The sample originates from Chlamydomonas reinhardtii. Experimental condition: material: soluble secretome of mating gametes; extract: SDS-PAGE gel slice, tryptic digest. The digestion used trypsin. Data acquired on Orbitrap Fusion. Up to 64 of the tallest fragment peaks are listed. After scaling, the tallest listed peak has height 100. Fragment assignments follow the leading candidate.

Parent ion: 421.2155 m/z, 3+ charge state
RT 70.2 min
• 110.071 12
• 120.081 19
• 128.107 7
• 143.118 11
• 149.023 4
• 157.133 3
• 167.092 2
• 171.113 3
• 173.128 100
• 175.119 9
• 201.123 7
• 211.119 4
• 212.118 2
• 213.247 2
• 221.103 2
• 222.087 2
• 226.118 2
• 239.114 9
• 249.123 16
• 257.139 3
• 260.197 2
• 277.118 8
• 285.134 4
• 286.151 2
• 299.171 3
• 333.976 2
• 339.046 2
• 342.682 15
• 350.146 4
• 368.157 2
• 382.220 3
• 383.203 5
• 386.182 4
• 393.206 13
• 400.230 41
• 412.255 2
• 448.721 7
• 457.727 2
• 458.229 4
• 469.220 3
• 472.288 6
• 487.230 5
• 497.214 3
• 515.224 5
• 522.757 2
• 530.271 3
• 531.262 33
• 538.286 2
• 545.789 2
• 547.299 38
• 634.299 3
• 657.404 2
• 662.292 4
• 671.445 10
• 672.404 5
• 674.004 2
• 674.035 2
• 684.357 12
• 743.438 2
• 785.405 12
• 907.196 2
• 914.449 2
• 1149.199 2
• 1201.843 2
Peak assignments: y1 +R at 175.119, y3 +PQ at 400.230, y4 +F at 547.299, y5 +H at 684.357, y5^2+ at 342.682, y6 +T at 785.405, y6^2+ at 393.206, y7 +E at 914.449, y7^2+ at 457.727, y8^2+ +F at 531.262, b2 +SI at 201.123, y2-NH3 at 286.151, y3-H2O at 382.220, y3-NH3 at 383.203, y4-NH3 at 530.271, y7-H2O^2+ at 448.721, a2 at 173.128, int(TH-CO) at 211.119, int(TH-H2O) at 221.103, int(PQ) at 226.118, int(TH) at 239.114, int(FE-CO) at 249.123, int(HF-CO) at 257.139, int(FE) at 277.118, int(HF) at 285.134, int(ETH-H2O) at 350.146, int(ETH) at 368.157, int(THF) at 386.182, int(FETH) at 515.224, Imm-H at 110.071, Imm-F at 120.081
Match: SIFETHFPQR
Certainty: 99%
Modified residues: none; Calculated monoisotopic mass: 1260.6251 Da; Precursor error: -0.4 ppm; Intensity explained: 79%; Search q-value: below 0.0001; Protein match: Asparagine synthetase [glutamine-hydrolyzing] (CHLRE_01g004300v5, A8JG07); Position in protein: 507-516; Order not shown by the fragments: S1-I2, P8-Q9